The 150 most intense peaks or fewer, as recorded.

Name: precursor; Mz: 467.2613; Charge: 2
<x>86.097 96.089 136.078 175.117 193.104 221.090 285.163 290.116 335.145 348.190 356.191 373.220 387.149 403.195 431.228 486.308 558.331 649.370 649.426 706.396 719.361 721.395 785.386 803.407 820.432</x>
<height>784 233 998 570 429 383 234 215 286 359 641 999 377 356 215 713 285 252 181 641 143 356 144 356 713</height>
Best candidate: LNGYLPTR - 0.99
Monoisotopic mass: 932.5080 Da | Matched intensity: 67%
Marked peaks: [(175.117, "y1"), (373.220, "y3"), (486.308, "y4"), (649.370, "y5"), (706.396, "y6"), (820.432, "y7"), (356.191, "y3-NH3"), (803.407, "y7-NH3"), (221.090, "internal-GY"), (431.228, "internal-GYLP"), (86.097, "Imm-L/I"), (136.078, "Imm-Y")]

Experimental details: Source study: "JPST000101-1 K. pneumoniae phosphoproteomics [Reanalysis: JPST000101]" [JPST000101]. The sample was obtained from Klebsiella pneumoniae. Proteins were proteolysed with trypsin. What were the spectra measured on? TripleTOF 5600.